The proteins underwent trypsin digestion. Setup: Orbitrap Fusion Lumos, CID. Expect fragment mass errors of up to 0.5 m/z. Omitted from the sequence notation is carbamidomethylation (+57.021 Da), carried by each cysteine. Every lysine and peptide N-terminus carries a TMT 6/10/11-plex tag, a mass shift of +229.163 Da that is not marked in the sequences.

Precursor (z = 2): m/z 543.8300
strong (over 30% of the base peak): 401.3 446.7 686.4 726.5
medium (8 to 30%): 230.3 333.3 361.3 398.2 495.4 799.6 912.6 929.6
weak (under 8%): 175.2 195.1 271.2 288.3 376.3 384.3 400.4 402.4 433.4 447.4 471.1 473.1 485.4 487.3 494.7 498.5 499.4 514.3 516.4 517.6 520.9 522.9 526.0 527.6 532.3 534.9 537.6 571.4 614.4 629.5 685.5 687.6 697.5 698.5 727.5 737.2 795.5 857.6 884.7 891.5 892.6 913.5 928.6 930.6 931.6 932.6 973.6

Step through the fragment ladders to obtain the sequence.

The precursor is at m/z 543.8300, its charge is 2+, and its neutral mass is 1085.645 Da.

Start at 19.018 (water plus a proton) and follow the y series from the C-terminus:
y1 175.2: +156.2 = R
y3 401.3: +226.1 = a mass that would fit E + P, or L/I + L/I
y ion 726.5: +325.2 = a gap (residues unknown)
Last y ion to MH+: 360.2 = M with the terminal +229.16

b ladder (N-terminus first), start = proton (1.007):
b1 361.3: +360.3 = M with the terminal +229.16
b3 571.4: +210.1 = a mass that would fit L/I + P
b4 686.4: +115.0 = D
b5 799.6: +113.2 = L/I
b6 912.6: +113.0 = L/I
How far from the last b ion to MH+ minus water? 156.0 = R

Sequence with mass gaps: M<gap 210.1>DLLR. L stands for leucine or isoleucine, which have the same mass.

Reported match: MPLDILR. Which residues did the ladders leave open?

PL accounts for the 210.1 gap (calc. 210.137).
The peptide's calculated mass is 1085.647 Da.

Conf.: 99%
Fragment matches:
y1: 175.2
y2-NH3: 271.2
a1: 333.3
b1: 361.3
y3: 401.3
y3 13C: 402.4
p-H2O++: 534.9
b3: 571.4
b4: 686.4
b4 13C: 687.6
y6: 726.5
y6 13C: 727.5
b5: 799.6
b6: 912.6
b6 13C: 913.5